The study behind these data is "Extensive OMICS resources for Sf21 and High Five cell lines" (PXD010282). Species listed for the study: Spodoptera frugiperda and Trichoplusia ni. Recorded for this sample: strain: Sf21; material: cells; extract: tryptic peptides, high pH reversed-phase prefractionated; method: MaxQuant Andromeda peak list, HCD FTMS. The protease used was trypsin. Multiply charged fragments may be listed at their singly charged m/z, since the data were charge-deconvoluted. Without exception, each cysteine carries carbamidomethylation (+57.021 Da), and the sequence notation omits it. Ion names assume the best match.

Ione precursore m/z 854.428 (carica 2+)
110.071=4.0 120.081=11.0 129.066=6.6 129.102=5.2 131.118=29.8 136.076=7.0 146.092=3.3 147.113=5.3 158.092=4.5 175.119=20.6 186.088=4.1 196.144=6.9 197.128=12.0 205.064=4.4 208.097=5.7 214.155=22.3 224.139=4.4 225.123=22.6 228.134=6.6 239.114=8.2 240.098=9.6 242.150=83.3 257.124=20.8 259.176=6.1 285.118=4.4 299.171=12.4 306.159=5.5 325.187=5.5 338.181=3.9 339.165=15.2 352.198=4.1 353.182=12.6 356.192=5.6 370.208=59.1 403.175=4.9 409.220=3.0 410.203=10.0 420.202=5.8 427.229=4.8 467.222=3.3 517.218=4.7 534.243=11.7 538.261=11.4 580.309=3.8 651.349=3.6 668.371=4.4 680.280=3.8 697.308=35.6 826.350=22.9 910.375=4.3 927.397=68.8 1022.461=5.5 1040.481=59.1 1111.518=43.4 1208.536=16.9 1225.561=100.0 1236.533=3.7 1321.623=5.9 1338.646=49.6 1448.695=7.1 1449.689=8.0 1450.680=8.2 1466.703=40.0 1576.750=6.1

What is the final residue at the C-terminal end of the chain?
R (arginine).

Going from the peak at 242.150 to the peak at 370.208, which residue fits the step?
A residue mass of 128.059, that of glutamine (Q), matches the observed gap of 128.058.

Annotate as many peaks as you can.
175.119 = y1; 306.159 = y2; 420.202 = y3; 534.243 = y4; 697.308 = y5; 826.350 = y6; 927.397 = y7; 1040.481 = y8; 1111.518 = y9; 1225.561 = y10; 1338.646 = y11; 1466.703 = y12; 242.150 = b2; 370.208 = b3; 668.371 = b6; 158.092 = y1-NH3; 403.175 = y3-NH3; 517.218 = y4-NH3; 680.280 = y5-NH3; 910.375 = y7-NH3; 1022.461 = y8-H2O; 1208.536 = y10-NH3; 1321.623 = y11-NH3; 1448.695 = y12-H2O; 1449.689 = y12-NH3; 1576.750 = y13-H2O; 224.139 = b2-H2O; 225.123 = b2-NH3; 352.198 = b3-H2O; 353.182 = b3-NH3; 580.309 = b5-NH3; 651.349 = b6-NH3; 214.155 = a2; 186.088 = int(NA); 228.134 = int(IN); 257.124 = int(QQ); 299.171 = int(INA); 356.192 = int(QIN); 427.229 = int(QINA); 136.076 = imm(Y)

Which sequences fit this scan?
{"IQQINALTEYNNMR": "very high"}

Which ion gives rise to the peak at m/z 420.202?
m/z 420.202 is assigned as y3, that is, the last 3 residues (NMR), charge 1+.

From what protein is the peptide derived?
E3 ubiquitin-protein ligase UBR7 (LOC118265343, A0A9R0CYQ5, Spodoptera frugiperda), residues 645 to 658 (shared; other genes: 1).

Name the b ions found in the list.
b2, b3 and b6.